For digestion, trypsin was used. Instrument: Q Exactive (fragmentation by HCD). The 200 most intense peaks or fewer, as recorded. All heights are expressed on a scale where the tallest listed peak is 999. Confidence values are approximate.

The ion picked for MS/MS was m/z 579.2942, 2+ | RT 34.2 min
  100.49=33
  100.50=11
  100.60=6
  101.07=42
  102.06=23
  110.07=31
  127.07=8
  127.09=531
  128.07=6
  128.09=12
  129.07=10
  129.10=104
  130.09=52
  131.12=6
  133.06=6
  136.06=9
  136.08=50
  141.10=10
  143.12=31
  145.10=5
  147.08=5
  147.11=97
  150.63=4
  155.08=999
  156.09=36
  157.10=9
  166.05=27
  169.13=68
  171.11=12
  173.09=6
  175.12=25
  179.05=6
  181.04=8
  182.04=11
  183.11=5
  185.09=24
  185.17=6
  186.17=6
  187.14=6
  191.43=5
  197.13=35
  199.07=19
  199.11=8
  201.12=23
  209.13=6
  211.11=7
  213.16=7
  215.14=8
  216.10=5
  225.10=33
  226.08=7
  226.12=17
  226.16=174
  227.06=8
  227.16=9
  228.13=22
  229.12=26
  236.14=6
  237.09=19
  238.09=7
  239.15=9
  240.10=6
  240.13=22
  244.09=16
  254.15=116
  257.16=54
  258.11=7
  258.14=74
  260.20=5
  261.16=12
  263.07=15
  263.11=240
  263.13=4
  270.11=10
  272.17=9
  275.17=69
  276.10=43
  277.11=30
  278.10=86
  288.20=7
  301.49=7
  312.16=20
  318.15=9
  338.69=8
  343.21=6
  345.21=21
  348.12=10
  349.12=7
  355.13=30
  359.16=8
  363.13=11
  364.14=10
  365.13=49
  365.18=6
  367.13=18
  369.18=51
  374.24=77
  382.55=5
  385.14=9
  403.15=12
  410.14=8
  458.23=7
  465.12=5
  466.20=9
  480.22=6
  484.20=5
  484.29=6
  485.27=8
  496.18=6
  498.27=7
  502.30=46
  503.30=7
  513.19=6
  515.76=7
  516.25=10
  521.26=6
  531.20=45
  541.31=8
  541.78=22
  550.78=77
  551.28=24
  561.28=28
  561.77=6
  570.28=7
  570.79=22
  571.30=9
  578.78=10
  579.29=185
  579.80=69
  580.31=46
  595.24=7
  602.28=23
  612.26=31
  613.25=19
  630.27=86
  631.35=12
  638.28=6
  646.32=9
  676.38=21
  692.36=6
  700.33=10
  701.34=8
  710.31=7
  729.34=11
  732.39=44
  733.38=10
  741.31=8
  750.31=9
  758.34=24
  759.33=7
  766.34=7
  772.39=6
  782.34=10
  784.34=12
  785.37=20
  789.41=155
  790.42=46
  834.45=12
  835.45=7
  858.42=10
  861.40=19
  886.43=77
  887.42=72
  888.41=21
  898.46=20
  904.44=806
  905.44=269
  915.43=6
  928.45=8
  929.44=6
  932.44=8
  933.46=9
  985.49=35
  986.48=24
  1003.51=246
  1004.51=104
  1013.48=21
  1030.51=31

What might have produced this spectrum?
GPVN(+0.98)GTEQVQK (confidence 0.99)

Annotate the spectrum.
147.11 y1+, 275.17 y2+, 374.24 y3+, 502.30 y4+, 732.39 y6+, 789.41 y7+, 904.44 y8+, 1003.51 y9+, 550.78 y10++, 155.08 b2+, 254.15 b3+, 369.18 b4+, 784.34 b8+, 129.10 y1-H2O+, 130.09 y1-NH3+, 257.16 y2-H2O+, 258.14 y2-NH3+, 484.29 y4-H2O+, 485.27 y4-NH3+, 772.39 y7-NH3+, 886.43 y8-H2O+, 887.42 y8-NH3+, 985.49 y9-H2O+, 541.78 y10-H2O++, 236.14 b3-H2O+, 638.28 b7-H2O+, 766.34 b8-H2O+, 127.09 a2+, 226.16 a3+, 579.29 precursor++, 169.13 PV-CO internal, 197.13 PV internal, 228.13 QV internal, 312.16 PVN(+0.98) internal, 359.16 TEQ internal, 403.15 N(+0.98)GTE internal, 458.23 TEQV internal, 101.07 imm(Q), 102.06 imm(E), 128.09 a2+ M+1, 156.09 b2+ M+1, 227.16 a3+ M+1, 503.30 y4+ M+1, 551.28 y10++ M+1, 790.42 y7+ M+1, 888.41 y8-NH3+ M+1, 905.44 y8+ M+1, 1004.51 y9+ M+1

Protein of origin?
Zona occludens protein 1 (TJP1, A0A8V1A0B4, Gallus gallus), residues 1627 to 1637.